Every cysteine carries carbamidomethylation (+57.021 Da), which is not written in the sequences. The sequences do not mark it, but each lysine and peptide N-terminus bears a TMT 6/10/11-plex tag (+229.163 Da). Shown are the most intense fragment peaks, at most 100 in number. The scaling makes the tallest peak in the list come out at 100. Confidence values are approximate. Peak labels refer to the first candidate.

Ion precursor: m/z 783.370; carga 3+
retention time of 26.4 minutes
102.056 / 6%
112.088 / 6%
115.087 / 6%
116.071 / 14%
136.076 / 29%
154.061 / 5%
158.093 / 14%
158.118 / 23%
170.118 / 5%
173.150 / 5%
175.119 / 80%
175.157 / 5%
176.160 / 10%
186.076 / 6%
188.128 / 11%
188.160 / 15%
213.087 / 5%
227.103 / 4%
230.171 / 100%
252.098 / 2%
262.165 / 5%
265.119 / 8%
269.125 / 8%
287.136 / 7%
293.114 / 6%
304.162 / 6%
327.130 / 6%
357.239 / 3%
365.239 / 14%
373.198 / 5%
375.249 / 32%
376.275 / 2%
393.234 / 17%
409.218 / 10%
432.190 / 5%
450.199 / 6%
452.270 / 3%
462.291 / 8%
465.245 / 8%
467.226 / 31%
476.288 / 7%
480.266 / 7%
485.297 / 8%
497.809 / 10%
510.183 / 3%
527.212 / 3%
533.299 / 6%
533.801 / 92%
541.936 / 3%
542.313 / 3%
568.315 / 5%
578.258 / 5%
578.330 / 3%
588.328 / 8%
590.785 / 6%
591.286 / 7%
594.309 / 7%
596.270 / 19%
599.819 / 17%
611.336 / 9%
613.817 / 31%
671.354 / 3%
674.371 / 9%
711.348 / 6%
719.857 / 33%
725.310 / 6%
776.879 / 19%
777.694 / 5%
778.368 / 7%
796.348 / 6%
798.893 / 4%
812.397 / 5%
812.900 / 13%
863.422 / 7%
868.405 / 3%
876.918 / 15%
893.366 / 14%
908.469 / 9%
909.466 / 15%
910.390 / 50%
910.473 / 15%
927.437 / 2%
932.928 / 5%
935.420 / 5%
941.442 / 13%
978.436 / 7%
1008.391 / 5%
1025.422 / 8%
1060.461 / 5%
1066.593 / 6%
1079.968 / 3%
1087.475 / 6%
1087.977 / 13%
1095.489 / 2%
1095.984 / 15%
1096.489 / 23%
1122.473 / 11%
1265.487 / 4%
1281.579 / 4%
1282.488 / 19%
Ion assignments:
175.119,y1 +R
304.162,y2 +E
467.226,y3 +Y
596.270,y4 +E
725.310,y5 +E
796.348,y6 +A
910.390,y7 +N
1025.422,y8 +D
1122.473,y9 +P
978.436,y14^2
393.234,b1 +Y
480.266,b2 +S
594.309,b3 +N
476.288,b4^2 +K
1066.593,b5 +D
533.801,b5^2
613.817,b6^2 +C
719.857,b8^2 +PD
776.879,b9^2 +N
812.397,b10^2 +A
876.918,b11^2 +E
941.442,b12^2 +E
158.093,y1-17
287.136,y2-17
450.199,y3-17
578.258,y4-18
893.366,y7-17
1008.391,y8-17
1265.487,y10-17
711.348,b8-17^2
868.405,b11-17^2
932.928,b12-17^2
365.239,a1
452.270,a2
777.694,parent-17^3
213.087,internal PD
265.119,internal EY-28
293.114,internal EY
327.130,internal PDN
527.212,internal PDNAE
674.371,internal SNKD
102.056,E immonium
112.088,R-17 immonium
136.076,Y immonium
230.171,tag ion
Rank 1: YSNKDCPDNAEEYER
ID confidence: 99%
Next best: none in contention
PTMs: only the fixed ones; Calculated monoisotopic mass: 2347.0792 Da; Explained intensity: 62%; Backbone bonds with an ion: 14 of 14; Observed mass: 2347.088 Da; Residues the ladder does not order: none

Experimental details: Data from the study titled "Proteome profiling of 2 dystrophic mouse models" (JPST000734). Material from Mus musculus was analysed. Conditions of this sample: strain: C57BL/6 background; material: tibialis anterior muscle; health: mixed: healthy and Duchenne muscular dystrophy models; time: 16 weeks of age; multiplexed genotypes: wild type, mdx, mdx52 (3 mice each); fraction: IEF fraction 33. Proteins were digested with trypsin. Acquisition: HCD on Q Exactive.